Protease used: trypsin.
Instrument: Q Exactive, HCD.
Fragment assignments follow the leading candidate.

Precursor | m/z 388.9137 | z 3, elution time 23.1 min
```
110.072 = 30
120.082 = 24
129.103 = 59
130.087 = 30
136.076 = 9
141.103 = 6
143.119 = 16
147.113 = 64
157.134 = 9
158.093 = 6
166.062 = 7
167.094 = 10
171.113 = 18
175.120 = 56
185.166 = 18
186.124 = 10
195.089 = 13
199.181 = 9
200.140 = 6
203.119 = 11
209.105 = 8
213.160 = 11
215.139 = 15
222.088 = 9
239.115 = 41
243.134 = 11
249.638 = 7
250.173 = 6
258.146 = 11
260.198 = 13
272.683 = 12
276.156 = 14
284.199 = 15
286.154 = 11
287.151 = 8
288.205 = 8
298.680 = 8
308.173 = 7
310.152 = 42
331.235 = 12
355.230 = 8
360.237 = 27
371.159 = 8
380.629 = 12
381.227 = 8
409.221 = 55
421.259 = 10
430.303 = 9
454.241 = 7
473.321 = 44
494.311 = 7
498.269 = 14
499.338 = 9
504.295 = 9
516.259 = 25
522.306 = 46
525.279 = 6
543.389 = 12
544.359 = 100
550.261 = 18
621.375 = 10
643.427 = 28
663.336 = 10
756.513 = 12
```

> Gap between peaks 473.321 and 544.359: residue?
The gap comes to 71.038. The residue that fits is alanine (A), residue mass 71.037.

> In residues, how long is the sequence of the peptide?
Residue count: 10.

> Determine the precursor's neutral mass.
The value is 1163.719 Da, the product of (m/z − 1.00728) and 3.

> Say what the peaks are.
110.072 → imm H
143.119 → int. AV-28
158.093 → y1-17
171.113 → int. AV
175.120 → y1
185.166 → int. VL-28
209.105 → int. HA
213.160 → int. VL
239.115 → b2
272.683 → y4^2
284.199 → int. AVL
308.173 → int. HAV
310.152 → b3
355.230 → y9^3
360.237 → y2
381.227 → a4
409.221 → b4
421.259 → int. HAVL
473.321 → y3
494.311 → a5
504.295 → b5-18
522.306 → b5
544.359 → y4
621.375 → b6
643.427 → y5
756.513 → y6

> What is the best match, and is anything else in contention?
THAVLVALK(cam)R (strong)